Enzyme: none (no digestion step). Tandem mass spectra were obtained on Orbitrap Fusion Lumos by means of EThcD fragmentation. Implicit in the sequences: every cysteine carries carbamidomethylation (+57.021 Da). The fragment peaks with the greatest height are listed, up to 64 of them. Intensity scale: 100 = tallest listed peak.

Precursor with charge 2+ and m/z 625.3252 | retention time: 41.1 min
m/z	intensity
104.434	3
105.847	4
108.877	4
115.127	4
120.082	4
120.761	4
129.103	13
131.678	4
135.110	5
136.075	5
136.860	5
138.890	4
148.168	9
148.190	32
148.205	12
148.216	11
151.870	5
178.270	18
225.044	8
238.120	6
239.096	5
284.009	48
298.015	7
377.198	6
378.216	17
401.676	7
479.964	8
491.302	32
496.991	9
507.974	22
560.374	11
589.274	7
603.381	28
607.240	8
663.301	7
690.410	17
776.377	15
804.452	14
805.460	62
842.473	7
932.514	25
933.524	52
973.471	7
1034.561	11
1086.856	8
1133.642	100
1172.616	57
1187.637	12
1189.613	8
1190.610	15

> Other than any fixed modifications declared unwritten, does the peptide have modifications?
None.

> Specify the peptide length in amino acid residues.
Residues: 11.

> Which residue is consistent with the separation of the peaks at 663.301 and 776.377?
The difference is 113.076, which corresponds to leucine or isoleucine (L/I), residue mass 113.084.

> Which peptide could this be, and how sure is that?
MKTILSNQTVD
ID confidence: 99%

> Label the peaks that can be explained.
c3 = 378.216; c4 = 491.302; c5-H = 603.381; y6 = 663.301; c6-H = 690.410; y7 = 776.377; c7-H = 804.452; c7 = 805.460; c8-H = 932.514; c8 = 933.524; y9-NH3 = 973.471; c9 = 1034.561; c10 = 1133.642

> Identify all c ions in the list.
c3, c4, c7, c8, c9 and c10.

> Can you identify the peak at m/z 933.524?
Peak m/z 933.524 -> c8: the first 8 residues (MKTILSNQ), charge 1+.

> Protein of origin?
Large ribosomal subunit protein uL6 (RPL9, P32969), residues 1 to 11.

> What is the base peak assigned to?
It is c10 at m/z 1133.642: the first 10 residues (MKTILSNQTV), charge 1+.